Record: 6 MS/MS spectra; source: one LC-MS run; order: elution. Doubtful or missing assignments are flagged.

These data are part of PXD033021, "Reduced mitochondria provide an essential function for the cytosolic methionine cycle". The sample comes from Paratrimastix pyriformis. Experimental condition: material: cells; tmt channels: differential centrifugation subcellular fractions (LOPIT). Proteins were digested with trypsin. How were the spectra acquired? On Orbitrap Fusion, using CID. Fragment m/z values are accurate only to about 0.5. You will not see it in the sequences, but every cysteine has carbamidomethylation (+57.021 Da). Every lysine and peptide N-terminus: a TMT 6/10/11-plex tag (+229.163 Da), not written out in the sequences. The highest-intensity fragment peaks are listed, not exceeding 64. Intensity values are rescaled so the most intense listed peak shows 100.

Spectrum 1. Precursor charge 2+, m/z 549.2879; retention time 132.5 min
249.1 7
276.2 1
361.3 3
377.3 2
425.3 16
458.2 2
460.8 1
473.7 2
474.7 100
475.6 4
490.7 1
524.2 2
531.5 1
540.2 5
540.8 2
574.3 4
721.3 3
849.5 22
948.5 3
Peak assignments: y2+ +VM (249.1) | y3+ +Q (377.3) | b4+ (574.3) | b5+ +F (721.3) | b6+ +Q (849.5) | b7+ +V (948.5) | b3-H2O+ (425.3) | prec-H2O++ (540.2)
Best candidate: AAAMFQVM
How sure: 99%
Molecular formula: C46[13C]4H81N10[15N]O12S2; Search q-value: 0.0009; Peptide ends: one end was not made by the enzyme

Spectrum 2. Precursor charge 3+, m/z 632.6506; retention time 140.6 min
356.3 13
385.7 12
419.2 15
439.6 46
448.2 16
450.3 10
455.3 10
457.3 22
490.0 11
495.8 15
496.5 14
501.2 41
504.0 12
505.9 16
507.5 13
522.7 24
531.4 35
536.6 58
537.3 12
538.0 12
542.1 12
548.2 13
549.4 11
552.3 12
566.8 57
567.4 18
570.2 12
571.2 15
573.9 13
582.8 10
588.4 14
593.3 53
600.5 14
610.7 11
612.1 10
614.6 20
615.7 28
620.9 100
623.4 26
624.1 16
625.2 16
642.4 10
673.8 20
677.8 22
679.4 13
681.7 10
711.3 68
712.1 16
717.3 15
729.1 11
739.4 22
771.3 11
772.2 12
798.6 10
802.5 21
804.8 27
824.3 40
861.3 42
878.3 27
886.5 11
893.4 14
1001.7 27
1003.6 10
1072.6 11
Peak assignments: y3+ +MIR (419.2) | y4+ +Q[+0.9840] (548.2) | y5+ +Y (711.3) | y6+ +L (824.3) | y7++ +W (505.9) | y9++ +CG (614.6) | b2+ +QV (457.3) | b6+ (886.5) | b7+ +W (1072.6) | b7++ (536.6) | b8++ +L (593.3) | b10++ +YQ[+0.9840] (739.4) | b11++ +M (804.8) | b12++ +I (861.3)
Best candidate: QVPDCGWLYQ[+0.9840]MIR
How sure: 99%
Molecular formula: C82[13C]4H131N20[15N]O23S2; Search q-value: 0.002

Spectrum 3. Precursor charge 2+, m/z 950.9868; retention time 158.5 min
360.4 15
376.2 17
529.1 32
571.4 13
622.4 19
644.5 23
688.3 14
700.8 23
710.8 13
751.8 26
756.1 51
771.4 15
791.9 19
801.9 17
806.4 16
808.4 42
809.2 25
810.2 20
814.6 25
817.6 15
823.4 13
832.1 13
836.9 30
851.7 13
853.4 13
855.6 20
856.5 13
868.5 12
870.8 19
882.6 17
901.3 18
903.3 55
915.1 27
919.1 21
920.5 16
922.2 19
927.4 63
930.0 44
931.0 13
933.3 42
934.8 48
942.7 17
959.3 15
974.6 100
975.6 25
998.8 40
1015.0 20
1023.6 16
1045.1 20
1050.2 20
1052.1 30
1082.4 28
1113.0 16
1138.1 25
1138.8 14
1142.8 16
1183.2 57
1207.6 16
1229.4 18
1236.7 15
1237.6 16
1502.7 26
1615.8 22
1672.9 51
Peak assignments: y9+ (927.4) | y10+ +A (998.8) | b6+ (903.3) | b7+ +A (974.6) | b12+ (1502.7) | b13+ +L (1615.8) | b14+ +G (1672.9) | b7+ M+1 (975.6)
Best candidate: DNPSLFAPCAEALGPL
How sure: 85%
Molecular formula: C82[13C]4H134N19[15N]O26S; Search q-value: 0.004; Peptide ends: one end was not made by the enzyme

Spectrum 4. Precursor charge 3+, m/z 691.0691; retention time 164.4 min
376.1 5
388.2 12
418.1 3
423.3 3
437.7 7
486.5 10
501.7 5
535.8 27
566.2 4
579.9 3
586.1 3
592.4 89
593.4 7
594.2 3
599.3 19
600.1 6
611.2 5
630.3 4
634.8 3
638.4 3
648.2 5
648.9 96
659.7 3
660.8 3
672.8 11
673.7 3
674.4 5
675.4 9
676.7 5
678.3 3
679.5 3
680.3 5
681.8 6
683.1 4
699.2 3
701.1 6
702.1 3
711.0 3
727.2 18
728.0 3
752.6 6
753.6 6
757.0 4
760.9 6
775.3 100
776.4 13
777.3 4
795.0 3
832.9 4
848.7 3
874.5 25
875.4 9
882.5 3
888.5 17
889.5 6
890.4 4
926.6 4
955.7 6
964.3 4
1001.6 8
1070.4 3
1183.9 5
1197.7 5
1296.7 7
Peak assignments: y6+ (678.3) | y7+ +P (775.3) | y7++ (388.2) | y8+ +I (888.5) | y9+ +L (1001.6) | y11+ +PV (1197.7) | y12++ +F (672.8) | b6+ (874.5) | b7++ +P (486.5) | b8++ +V (535.8) | b9++ +L (592.4) | b10+ +I (1296.7) | b10++ (648.9) | b4+ or y11++ (599.3) | y7+ M+1 (776.4) | b6+ M+1 (875.4) | y8+ M+1 (889.5)
Best candidate: IQGAQFPVLIPADFLGR
How sure: 90%
Molecular formula: C95[13C]4H156N23[15N]O24; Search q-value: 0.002; Peptide ends: one end was not made by the enzyme

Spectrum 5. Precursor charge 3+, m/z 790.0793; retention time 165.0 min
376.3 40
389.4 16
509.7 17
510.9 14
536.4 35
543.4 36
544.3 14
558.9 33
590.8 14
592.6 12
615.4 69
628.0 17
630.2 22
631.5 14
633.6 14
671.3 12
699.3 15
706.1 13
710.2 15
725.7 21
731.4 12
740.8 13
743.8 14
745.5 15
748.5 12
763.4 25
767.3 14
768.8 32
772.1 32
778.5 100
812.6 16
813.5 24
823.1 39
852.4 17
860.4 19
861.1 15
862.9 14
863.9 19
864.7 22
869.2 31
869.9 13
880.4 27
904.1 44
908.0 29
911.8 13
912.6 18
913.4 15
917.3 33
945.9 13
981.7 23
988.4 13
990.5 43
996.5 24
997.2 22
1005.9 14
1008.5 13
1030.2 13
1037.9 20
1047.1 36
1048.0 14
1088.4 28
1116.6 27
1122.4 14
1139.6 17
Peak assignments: y3+ +ITR (389.4) | y4+ +F (536.4) | y7+ +NTE (880.4) | y8+ +Q (1008.5) | y9+ +M (1139.6) | y17++ (1005.9) | b6+ (860.4) | b7+ +Q (988.4) | b8+ +Q (1116.6) | b9++ +L (615.4) | b14++ (917.3) | b15++ +F (990.5) | b16++ +I (1047.1) | b4-H2O+ (630.2)
Best candidate: Q[+0.9840]MTGLVQQLMQNTEFITR
How sure: 80%
Alternative assignments: QMTGLVQ[+0.9840]QLMQNTEFITR 10%

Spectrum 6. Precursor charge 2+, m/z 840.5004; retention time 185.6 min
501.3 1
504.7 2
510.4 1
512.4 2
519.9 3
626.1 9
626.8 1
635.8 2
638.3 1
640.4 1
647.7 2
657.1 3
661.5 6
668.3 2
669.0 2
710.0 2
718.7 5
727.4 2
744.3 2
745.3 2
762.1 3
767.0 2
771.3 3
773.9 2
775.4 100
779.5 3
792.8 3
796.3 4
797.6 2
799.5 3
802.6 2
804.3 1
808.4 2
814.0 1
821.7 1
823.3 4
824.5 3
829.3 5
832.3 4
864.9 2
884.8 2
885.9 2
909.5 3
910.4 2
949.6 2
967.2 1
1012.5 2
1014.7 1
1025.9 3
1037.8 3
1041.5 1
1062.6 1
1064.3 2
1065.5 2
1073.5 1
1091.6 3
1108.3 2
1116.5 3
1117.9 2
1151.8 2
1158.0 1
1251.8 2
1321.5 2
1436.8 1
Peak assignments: y10+ (1012.5) | b5+ (796.3) | b6+ +L (909.5) | b9+ +GAN (1151.8) | b5-NH3+ (779.5) | y6-NH3+ or b10++ (626.1) | b6+ M+1 (910.4)
Best candidate: IDPLQLGANVANIL
How sure: 80%